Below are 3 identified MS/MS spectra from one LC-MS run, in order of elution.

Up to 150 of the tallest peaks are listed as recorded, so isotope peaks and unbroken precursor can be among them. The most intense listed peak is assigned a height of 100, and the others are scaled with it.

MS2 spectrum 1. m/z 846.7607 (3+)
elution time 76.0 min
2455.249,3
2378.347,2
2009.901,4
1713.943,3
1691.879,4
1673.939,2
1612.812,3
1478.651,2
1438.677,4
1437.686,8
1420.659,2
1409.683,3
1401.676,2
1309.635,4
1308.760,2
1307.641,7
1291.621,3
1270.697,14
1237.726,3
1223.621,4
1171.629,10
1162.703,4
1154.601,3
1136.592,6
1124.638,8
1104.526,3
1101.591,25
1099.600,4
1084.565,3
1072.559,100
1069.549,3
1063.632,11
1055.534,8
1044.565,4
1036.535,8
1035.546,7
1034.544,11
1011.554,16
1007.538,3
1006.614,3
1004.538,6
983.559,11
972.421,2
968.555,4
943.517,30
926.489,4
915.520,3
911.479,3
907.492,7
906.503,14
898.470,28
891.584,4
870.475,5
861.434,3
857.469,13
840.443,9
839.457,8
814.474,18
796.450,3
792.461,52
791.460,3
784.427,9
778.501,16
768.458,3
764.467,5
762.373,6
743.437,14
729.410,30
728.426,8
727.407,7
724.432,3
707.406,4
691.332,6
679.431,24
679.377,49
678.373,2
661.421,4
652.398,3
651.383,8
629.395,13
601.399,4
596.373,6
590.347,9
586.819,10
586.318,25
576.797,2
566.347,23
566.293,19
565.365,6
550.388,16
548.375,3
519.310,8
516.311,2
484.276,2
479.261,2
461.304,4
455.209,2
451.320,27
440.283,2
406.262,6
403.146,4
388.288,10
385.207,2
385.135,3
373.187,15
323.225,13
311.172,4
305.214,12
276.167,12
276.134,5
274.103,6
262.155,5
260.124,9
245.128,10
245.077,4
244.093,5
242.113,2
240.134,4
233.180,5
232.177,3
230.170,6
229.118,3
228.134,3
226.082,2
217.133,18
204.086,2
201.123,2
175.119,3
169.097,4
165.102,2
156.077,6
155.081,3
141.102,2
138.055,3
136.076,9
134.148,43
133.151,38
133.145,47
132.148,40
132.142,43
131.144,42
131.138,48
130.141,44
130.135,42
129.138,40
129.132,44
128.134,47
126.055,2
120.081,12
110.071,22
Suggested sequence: [TMTpro]-TC[Carbamidomethyl]LLNETGDEPFQYK[TMTpro]N[Deamidated]
ID confidence: firm, 98%
Elemental formula: C99[13C]14H174N22[15N]4O37S | Share of listed intensity explained: 52%
Interpreted peaks:
| m/z | ion |
|---|---|
| 120.081 | imm(F) |
| 128.134 | tag reporter |
| 129.132 | tag reporter |
| 129.138 | tag reporter |
| 130.135 | tag reporter |
| 130.141 | tag reporter |
| 131.138 | tag reporter |
| 131.144 | tag reporter |
| 132.142 | tag reporter |
| 132.148 | tag reporter |
| 133.145 | tag reporter |
| 133.151 | tag reporter |
| 134.148 | tag reporter |
| 136.076 | imm(Y) |
| 274.103 | TGD internal |
| 305.214 | intact tag |
| 373.187 | PFQ internal |
| 403.146 | ETGD internal |
| 406.262 | b1 |
| 566.293 | b2 |
| 566.347 | y2 |
| 651.383 | a3 |
| 679.377 | b3 |
| 724.432 | QYK[TMTpro] internal |
| 729.410 | y3 |
| 764.467 | a4 |
| 792.461 | b4 |
| 839.457 | y4-H2O |
| 840.443 | y4-NH3 |
| 857.469 | y4 |
| 906.503 | b5 |
| 968.555 | PFQYK[TMTpro] internal |
| 1004.538 | y5 |
| 1084.565 | y6-NH3 |
| 1101.591 | y6 |
| 1136.592 | b7 |
| 1291.621 | b9-NH3 |
| 1409.683 | a10 |
| 1420.659 | b10-NH3 |
| 1437.686 | b10 |
| 1438.677 | b10 isotope |

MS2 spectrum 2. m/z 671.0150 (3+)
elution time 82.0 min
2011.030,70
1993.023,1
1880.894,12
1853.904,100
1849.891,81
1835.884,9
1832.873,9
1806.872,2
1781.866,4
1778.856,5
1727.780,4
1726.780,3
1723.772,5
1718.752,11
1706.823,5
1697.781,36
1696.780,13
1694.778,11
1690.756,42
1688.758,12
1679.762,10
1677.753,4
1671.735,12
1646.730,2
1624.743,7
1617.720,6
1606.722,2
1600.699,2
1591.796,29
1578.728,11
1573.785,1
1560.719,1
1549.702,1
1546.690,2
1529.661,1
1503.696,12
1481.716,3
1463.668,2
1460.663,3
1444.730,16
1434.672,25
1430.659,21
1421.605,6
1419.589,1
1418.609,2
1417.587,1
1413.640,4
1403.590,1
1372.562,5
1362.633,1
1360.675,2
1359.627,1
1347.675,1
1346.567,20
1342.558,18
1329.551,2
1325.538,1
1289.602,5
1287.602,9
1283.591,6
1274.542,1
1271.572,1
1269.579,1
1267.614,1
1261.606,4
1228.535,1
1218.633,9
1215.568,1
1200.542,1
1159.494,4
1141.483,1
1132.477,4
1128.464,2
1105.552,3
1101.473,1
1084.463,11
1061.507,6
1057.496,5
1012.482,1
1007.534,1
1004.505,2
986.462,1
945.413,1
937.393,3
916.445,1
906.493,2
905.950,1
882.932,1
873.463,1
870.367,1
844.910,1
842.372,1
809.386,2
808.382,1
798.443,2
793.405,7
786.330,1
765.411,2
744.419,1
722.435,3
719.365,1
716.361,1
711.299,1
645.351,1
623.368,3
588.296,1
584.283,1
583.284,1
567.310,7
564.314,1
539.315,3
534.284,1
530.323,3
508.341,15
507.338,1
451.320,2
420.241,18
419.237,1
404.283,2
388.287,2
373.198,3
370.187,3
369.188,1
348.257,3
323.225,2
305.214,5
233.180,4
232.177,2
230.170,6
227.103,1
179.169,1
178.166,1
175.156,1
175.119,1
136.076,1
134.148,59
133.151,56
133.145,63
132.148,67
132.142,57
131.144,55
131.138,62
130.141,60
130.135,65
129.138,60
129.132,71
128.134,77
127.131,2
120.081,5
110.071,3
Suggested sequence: [TMTpro]-DFPELTMEVDGK[TMTpro] + a sodium ion in place of a proton (+21.982 Da) (site open)
ID confidence: good, 90%
Interpreted peaks:
| m/z | ion |
|---|---|
| 120.081 | imm(F) |
| 127.131 | tag reporter |
| 128.134 | tag reporter |
| 129.132 | tag reporter |
| 129.138 | tag reporter |
| 130.135 | tag reporter |
| 130.141 | tag reporter |
| 131.138 | tag reporter |
| 131.144 | tag reporter |
| 132.142 | tag reporter |
| 132.148 | tag reporter |
| 133.145 | tag reporter |
| 133.151 | tag reporter |
| 134.148 | tag reporter |
| 305.214 | intact tag |
| 420.241 | b1 |
| 451.320 | y1 |
| 508.341 | y2 |
| 539.315 | a2 |
| 567.310 | b2 |
| 623.368 | y3 |
| 722.435 | y4 |
| 765.411 | a4 |
| 793.405 | b4 |
| 873.463 | y5 |
| 906.493 | b5 |
| 1004.505 | y6 |
| 1007.534 | b6 |
| 1105.552 | y7 |
| 1218.633 | y8 |
| 1261.606 | a8 |
| 1289.602 | b8 |
| 1347.675 | y9 |
| 1444.730 | y10 |
| 1503.696 | b10 |
| 1560.719 | b11 |
| 1573.785 | y11-H2O |
| 1591.796 | y11 |
| 2011.030 | prec |

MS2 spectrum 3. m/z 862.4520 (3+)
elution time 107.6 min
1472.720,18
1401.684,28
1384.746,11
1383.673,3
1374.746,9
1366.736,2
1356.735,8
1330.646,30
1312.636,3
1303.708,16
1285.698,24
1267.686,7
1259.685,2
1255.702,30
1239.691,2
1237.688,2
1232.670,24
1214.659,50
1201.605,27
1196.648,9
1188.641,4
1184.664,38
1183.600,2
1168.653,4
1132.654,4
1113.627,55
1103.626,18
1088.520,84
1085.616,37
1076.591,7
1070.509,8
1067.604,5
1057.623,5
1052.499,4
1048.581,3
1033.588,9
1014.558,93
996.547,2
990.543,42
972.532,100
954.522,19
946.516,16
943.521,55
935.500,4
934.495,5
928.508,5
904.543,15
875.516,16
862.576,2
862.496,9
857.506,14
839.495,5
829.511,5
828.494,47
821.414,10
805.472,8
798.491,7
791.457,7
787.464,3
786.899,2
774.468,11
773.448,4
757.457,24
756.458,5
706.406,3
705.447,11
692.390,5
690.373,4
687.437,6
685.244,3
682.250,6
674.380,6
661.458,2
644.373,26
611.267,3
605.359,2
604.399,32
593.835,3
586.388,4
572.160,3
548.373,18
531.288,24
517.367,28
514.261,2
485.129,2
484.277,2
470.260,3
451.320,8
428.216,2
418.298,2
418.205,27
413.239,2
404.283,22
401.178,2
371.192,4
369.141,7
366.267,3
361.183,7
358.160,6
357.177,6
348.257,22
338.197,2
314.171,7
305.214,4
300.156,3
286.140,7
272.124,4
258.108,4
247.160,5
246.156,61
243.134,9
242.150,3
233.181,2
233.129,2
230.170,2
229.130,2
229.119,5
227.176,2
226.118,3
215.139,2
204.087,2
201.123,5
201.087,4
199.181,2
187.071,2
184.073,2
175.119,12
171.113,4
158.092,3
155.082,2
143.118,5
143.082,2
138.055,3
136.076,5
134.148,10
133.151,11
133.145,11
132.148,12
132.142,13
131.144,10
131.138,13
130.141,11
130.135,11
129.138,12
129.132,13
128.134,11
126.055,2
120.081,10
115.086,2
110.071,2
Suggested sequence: [TMTpro]-VLSTS[Phospho]TDLEAAVADALLLGDAR
ID confidence: good, 95%
Elemental formula: C102[13C]7H187N26[15N]2O41P | Share of listed intensity explained: 68%
Interpreted peaks:
| m/z | ion |
|---|---|
| 115.086 | AA-CO internal |
| 128.134 | tag reporter |
| 129.132 | tag reporter |
| 129.138 | tag reporter |
| 130.135 | tag reporter |
| 130.141 | tag reporter |
| 131.138 | tag reporter |
| 131.144 | tag reporter |
| 132.142 | tag reporter |
| 132.148 | tag reporter |
| 133.145 | tag reporter |
| 133.151 | tag reporter |
| 134.148 | tag reporter |
| 143.082 | AA internal |
| 143.118 | AV-CO internal |
| 158.092 | y1-NH3 |
| 171.113 | AV internal |
| 175.119 | y1 |
| 187.071 | AD internal |
| 199.181 | LL-CO internal |
| 201.087 | EA internal |
| 201.123 | LS internal |
| 215.139 | LE-CO internal |
| 227.176 | LL internal |
| 229.119 | DL internal |
| 229.130 | y2-NH3 |
| 242.150 | AAV internal |
| 243.134 | LE internal |
| 246.156 | y2 |
| 247.160 | y2 isotope |
| 258.108 | ADA internal |
| 272.124 | EAA internal |
| 286.140 | VAD internal |
| 300.156 | DAL internal |
| 305.214 | intact tag |
| 314.171 | LEA internal |
| 357.177 | AVAD internal |
| 358.160 | DLE internal |
| 361.183 | y3 |
| 371.192 | EAAV internal |
| 401.178 | y4-NH3 |
| 404.283 | b1 |
| 413.239 | DALL internal |
| 418.205 | y4 |
| 485.129 | TS[Phospho]TD internal |
| 514.261 | y5-NH3 |
| 517.367 | b2 |
| 531.288 | y5 |
| 586.388 | b3-H2O |
| 604.399 | b3 |
| 644.373 | y6 |
| 687.437 | b4-H2O |
| 705.447 | b4 |
| 757.457 | y7 |
| 774.468 | b5-H3PO4 |
| 828.494 | y8 |
| 875.516 | b6-H3PO4 |
| 943.521 | y9 |
| 990.543 | b7-H3PO4 |
| 996.547 | y10-H2O |
| 1014.558 | y10 |
| 1070.509 | b7-H2O |
| 1088.520 | b7 |
| 1103.626 | b8-H3PO4 |
| 1113.627 | y11 |
| 1183.600 | b8-H2O |
| 1184.664 | y12 |
| 1201.605 | b8 |
| 1232.670 | b9-H3PO4 |
| 1237.688 | y13-H2O |
| 1255.702 | y13 |
| 1303.708 | b10-H3PO4 |
| 1312.636 | b9-H2O |
| 1330.646 | b9 |
| 1366.736 | y14-H2O |
| 1374.746 | b11-H3PO4 |
| 1383.673 | b10-H2O |
| 1384.746 | y14 |
| 1401.684 | b10 |
| 1472.720 | b11 |

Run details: The sample is from Rattus norvegicus. Experimental condition: material: hippocampus; time: aged (70 weeks old at start); tmt mix: ethanol gavage and water gavage rats; fraction: 20. The enzyme used for digestion was trypsin. The data come from Q Exactive HF.